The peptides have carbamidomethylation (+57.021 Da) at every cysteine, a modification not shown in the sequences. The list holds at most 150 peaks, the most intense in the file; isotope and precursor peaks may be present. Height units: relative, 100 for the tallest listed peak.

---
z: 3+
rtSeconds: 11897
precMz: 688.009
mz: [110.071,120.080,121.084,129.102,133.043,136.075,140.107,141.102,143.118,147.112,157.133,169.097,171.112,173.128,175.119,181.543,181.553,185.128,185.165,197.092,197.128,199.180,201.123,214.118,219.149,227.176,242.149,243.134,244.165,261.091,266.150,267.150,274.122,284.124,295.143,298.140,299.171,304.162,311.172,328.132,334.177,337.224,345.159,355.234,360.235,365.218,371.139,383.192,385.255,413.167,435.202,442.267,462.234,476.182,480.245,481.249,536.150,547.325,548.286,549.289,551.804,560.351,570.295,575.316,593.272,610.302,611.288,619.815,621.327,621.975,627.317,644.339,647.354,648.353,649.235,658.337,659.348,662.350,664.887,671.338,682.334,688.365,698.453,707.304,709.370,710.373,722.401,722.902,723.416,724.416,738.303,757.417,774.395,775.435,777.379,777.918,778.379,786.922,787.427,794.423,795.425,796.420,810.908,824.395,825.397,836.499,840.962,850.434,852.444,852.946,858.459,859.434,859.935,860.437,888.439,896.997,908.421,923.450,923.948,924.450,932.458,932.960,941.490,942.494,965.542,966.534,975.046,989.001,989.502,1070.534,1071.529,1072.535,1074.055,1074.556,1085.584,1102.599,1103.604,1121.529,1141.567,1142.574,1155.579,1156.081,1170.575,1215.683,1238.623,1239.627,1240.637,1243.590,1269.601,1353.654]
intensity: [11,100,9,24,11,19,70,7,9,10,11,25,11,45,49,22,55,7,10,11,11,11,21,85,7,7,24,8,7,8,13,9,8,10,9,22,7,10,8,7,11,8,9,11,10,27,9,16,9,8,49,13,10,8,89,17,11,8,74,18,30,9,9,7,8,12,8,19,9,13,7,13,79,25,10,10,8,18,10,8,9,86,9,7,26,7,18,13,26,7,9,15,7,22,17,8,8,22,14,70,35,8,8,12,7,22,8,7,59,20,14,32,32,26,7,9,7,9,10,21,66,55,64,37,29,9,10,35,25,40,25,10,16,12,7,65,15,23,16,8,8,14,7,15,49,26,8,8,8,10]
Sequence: VNMPPAVDPAEFFVLMER
Estimated confidence: 0.99
PTMs: none; Formula: C94H144N22O26S2; Bond coverage: 15 of 17; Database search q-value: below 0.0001; Order taken from the database: V1-N2, P5-A6
Interpreted peaks:
| m/z | ion |
|---|---|
| 175.119 | y1 |
| 304.162 | y2 |
| 435.202 | y3 |
| 548.286 | y4 |
| 647.354 | y5 |
| 794.423 | y6 |
| 941.490 | y7 |
| 1070.534 | y8 |
| 1141.567 | y9 |
| 1238.623 | y10 |
| 619.815 | y10^2 |
| 1353.654 | y11 |
| 810.908 | y14^2 |
| 859.434 | y15^2 |
| 214.118 | b2 |
| 345.159 | b3 |
| 610.302 | b6 |
| 709.370 | b7 |
| 824.395 | b8 |
| 1121.529 | b11 |
| 850.434 | y15-H2O^2 |
| 197.092 | b2-NH3 |
| 328.132 | b3-NH3 |
| 593.272 | b6-NH3 |
| 682.334 | parent-NH3^3 |
| 266.150 | internal PPA |
| 284.124 | internal DPA |
| 298.140 | internal PAE |
| 365.218 | internal PPAV |
| 383.192 | internal PAVD |
| 413.167 | internal DPAE |
| 480.245 | internal PPAVD |
| 120.080 | Imm-F |
| 121.084 | Imm-F+i |
| 481.249 | internal PPAVD+i |
| 549.289 | y4+i |
| 648.353 | y5+i |
| 710.373 | b7+i |
| 795.425 | y6+i |
| 825.397 | b8+i |
| 859.935 | y15^2+i |
| 860.437 | y15^2+2i |
| 942.494 | y7+i |
| 1071.529 | y8+i |
| 1072.535 | y8+2i |
| 1142.574 | y9+i |
| 1239.627 | y10+i |
| 1240.637 | y10+2i |

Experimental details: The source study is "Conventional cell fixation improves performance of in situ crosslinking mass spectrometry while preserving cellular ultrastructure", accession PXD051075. Species listed for the study: Escherichia coli and Homo sapiens. Sample conditions: strain: A549; material: cells; treatment: 4% formaldehyde fixation; dose: 1 mM labeling reagent; time: 30 min labeling; medium: Ham's F-12K with 10% FBS. Digest: trypsin. The instrument was Orbitrap Eclipse, and the fragmentation method was HCD.